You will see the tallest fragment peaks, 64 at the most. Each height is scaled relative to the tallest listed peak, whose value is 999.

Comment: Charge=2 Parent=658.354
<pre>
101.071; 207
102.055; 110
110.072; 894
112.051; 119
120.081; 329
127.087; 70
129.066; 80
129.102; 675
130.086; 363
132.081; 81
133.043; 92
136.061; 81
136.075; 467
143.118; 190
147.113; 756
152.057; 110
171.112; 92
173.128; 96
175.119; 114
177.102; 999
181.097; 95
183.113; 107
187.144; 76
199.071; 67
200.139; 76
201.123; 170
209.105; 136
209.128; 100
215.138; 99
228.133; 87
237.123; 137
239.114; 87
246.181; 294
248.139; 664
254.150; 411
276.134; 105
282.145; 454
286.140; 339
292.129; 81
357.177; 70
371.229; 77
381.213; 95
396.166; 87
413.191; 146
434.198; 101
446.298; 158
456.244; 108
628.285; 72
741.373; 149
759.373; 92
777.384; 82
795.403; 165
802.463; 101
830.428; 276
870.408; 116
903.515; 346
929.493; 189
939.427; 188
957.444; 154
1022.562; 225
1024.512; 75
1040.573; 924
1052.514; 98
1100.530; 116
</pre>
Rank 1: (+57.02)-FAHTNIESLVK (tentative)
Precursor neutral mass: 1314.693 Da
Interpreted peaks: 177.10: a(1) | 1040.57: y(9) | 110.07: H immonium | 147.11: y(1) | 129.10: y(1)-H2O | 248.14: a(2) | 130.09: y(1)-NH3 | 903.52: y(8) | 120.08: F immonium | 246.18: y(2) | 1022.56: y(9)-H2O | 939.43: b(8)-H2O | 201.12: internal SL | 446.30: y(4) | 957.44: b(8) | 741.37: b(6) | 413.19: b(3) | 209.11: internal AH | 870.41: b(7) | 102.06: E immonium | 183.11: internal SL-H2O | 276.13: b(2) | 802.46: y(7) | 1052.51: b(9)-H2O | 173.13: internal SL-CO | 239.11: internal HT | 228.13: internal NI | 200.14: internal NI-CO | 628.29: b(5) | 357.18: internal NIE

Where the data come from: The biological source of the sample is Mus musculus. Conditions of this sample: strain: NOD; material: pancreatic islets. enzyme=trypsin. The peptides were measured on timsTOF. Charge deconvolution was applied to those fragments whose charge was readable.